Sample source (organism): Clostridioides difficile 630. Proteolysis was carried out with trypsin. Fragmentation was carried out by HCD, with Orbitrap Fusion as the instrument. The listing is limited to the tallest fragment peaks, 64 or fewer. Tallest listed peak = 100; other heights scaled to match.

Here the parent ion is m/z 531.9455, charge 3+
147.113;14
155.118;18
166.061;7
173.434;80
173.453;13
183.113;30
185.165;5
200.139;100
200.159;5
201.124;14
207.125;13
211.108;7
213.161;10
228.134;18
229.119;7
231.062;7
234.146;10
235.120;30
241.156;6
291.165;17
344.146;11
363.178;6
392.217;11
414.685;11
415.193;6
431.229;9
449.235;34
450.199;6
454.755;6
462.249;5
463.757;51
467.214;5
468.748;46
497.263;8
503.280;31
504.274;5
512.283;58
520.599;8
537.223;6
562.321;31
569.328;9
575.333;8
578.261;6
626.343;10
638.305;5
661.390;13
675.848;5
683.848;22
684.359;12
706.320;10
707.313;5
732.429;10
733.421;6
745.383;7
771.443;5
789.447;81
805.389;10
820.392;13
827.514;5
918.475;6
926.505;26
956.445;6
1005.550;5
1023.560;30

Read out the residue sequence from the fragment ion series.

The precursor appears at m/z 531.9455 with charge 3+; its neutral mass is 1592.815 Da.

From the C-terminus, the y series, with water plus one proton (19.018) as its origin:
y1 147.113: +128.095 = K
y2 234.146: +87.033 = S
y3 291.165: +57.019 = G
y4 392.217: +101.052 = T
y5 449.235: +57.018 = G
y6 562.321: +113.086 = L/I
y7 661.390: +99.069 = V
y8 732.429: +71.039 = A
y9 789.447: +57.018 = G
y10 926.505: +137.058 = H
y11 1023.560: +97.055 = P
From the last y ion to the whole peptide (MH+): 570.26 = a stretch of undetermined residues

The b ions, taken from the N-terminus, build up from a proton (1.007):
b2 228.134: +227.127 = tentatively A + R, or L/I + N, or Q + V, order unknown
b ion 805.389: +577.255 = a stretch of undetermined residues

From b 228.134, y 1023.560 and the neutral mass: 343.14 = a stretch of undetermined residues

Together the steps give [227.127][343.14]PHGAVLGTGSK, with each open stretch written as its mass. Read L as L or I.

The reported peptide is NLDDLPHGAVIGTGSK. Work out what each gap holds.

227.127 = NL (calculated 227.127)
343.14 = DDL (calculated 343.138)
Whole peptide: calculated 1592.816 Da, measured 1592.815.

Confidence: 99%
Explained peaks: 147.113: y1, 185.165: int VI-CO, 200.139: a2, 201.124: int LD-CO, 207.125: int PH-CO, 211.108: b2-NH3, 213.161: int VI, 228.134: b2, 229.119: int LD, 231.062: int DD, 234.146: y2, 235.120: int PH, 291.165: y3, 344.146: int LDD, 363.178: int PHGA, 392.217: y4, 431.229: y5-H2O, 449.235: y5, 454.755: y10-H2O++, 462.249: int PHGAV, 463.757: y10++, 503.280: y11-H2O++, 512.283: y11++, 562.321: y6, 575.333: int PHGAVI, 626.343: y13++, 661.390: y7, 683.848: y14++, 732.429: y8, 771.443: y9-H2O, 789.447: y9, 805.389: b7, 926.505: y10, 1005.550: y11-H2O, 1023.560: y11